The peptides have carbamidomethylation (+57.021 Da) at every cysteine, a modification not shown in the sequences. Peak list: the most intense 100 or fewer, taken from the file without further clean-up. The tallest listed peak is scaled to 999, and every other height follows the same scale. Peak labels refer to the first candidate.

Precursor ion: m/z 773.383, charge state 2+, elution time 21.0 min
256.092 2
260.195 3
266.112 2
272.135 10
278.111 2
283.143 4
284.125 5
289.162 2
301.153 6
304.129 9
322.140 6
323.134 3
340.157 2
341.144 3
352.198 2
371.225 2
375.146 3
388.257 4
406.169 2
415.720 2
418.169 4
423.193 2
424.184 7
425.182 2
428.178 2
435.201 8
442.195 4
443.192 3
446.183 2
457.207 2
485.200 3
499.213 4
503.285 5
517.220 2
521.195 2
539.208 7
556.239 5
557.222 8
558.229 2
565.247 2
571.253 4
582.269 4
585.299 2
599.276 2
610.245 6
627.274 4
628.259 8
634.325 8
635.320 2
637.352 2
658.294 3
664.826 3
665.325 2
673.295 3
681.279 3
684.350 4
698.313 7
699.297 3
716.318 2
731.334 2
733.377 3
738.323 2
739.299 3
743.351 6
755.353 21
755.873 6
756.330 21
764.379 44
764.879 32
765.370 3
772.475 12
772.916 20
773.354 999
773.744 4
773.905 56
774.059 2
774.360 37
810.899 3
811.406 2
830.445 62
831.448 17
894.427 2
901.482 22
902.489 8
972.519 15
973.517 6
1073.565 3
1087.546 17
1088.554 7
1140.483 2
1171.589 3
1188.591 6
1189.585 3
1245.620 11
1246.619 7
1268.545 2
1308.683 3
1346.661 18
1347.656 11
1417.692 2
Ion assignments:
260.20 y2
388.26 y3
503.29 y4
634.33 y5
733.38 y6
830.45 y7
415.72 y7^2+
901.48 y8
972.52 y9
1087.55 y10
1188.59 y11
1245.62 y12
1346.66 y13
1417.69 y14
301.15 b3
716.32 b8
371.23 y3-NH3
1171.59 y11-NH3
664.83 y13-H2O^2+
283.14 b3-H2O
284.13 b3-NH3
340.16 b4-H2O
341.14 b4-NH3
442.20 b5-NH3
556.24 b6-H2O
557.22 b6-NH3
627.27 b7-H2O
628.26 b7-NH3
698.31 b8-H2O
699.30 b8-NH3
894.43 b10-H2O
1140.48 b12-H2O
1268.55 b13-H2O
764.38 prec-H2O^2+
571.25 internal-PVMDQ
558.23 b6-NH3 13C
665.33 y13-H2O^2+ 13C
764.88 prec-H2O^2+ 13C
831.45 y7 13C
902.49 y8 13C
973.52 y9 13C
1088.55 y10 13C
1189.59 y11 13C
1246.62 y12 13C
1347.66 y13 13C
Peptide: QATGTDAAPVMDQLK (prob. 0.99)
PTMs: none; Monoisotopic mass: 1544.7505 Da; Backbone bonds with an ion: 13 of 14; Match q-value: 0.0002; From protein: Iron ABC transporter (MXAN_6081, Q1CZF7); Peptide ends: one end was not made by the enzyme

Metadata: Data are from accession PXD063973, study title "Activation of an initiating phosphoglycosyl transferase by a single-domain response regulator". The sample originates from Myxococcus xanthus DK 1622. Protease used: trypsin. Precursors were fragmented using HCD; instrument: Orbitrap Exploris 480.